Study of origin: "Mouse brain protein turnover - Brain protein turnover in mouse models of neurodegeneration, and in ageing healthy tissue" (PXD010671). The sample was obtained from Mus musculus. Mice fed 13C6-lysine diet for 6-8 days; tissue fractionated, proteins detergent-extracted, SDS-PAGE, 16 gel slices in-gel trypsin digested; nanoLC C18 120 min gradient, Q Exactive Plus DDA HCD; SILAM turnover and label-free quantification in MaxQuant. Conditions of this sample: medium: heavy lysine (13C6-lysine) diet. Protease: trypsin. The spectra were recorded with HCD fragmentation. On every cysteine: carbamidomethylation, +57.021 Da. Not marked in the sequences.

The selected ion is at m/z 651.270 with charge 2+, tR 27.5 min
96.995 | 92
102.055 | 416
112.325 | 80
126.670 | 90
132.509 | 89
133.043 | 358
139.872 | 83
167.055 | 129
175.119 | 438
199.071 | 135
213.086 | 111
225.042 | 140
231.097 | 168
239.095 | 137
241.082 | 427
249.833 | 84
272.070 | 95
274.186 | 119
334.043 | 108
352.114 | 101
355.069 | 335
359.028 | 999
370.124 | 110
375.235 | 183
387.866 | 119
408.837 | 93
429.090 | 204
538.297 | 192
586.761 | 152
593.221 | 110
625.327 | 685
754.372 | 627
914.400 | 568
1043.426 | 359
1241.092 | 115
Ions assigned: 175.119 is y1 +R; 274.186 is y2 +V; 375.235 is y3 +T; 538.297 is y4 +Y; 625.327 is y5 +S; 754.372 is y6 +E; 914.400 is y7 +C; 241.082 is b2-H2O; 370.124 is b3-H2O; 102.055 is a1; 231.097 is a2; 133.043 is immonium C(cam)
Likeliest peptide: EEECESYTVR
Chance of being right: 0.99
Modified residues: only the fixed ones
Formula: C52H80N14O23S
Calculated monoisotopic mass: 1300.5241 Da
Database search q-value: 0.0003
Protein: Receptor-type tyrosine-protein phosphatase alpha (Ptpra, P18052)
Residues: 692-701